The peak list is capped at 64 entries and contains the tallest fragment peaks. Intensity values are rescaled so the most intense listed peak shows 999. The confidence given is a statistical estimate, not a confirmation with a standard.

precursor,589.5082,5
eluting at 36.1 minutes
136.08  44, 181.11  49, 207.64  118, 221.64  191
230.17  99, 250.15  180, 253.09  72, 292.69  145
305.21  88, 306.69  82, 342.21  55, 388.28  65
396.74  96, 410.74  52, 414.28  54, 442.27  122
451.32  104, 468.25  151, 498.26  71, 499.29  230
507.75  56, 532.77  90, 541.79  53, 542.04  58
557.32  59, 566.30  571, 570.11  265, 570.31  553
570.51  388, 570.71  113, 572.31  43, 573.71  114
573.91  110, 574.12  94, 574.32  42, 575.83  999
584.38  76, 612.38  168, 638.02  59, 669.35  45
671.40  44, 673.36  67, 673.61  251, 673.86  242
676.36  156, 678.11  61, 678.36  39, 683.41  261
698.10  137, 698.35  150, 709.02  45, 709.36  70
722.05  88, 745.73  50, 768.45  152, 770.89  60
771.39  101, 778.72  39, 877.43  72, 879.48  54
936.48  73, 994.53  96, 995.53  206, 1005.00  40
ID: unidentified

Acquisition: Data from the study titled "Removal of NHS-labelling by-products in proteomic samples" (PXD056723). The study's record names Homo sapiens and Bos taurus. Conditions of this sample: strain: Expi293; material: cell line tryptic peptides; treatment: pooled quench conditions; extract: phosphopeptide enriched (Zr IMAC); pooled channels: Tris, hydroxylamine, methylamine quench. Proteolysis was carried out with trypsin. Instrument and fragmentation method: Orbitrap Ascend, HCD.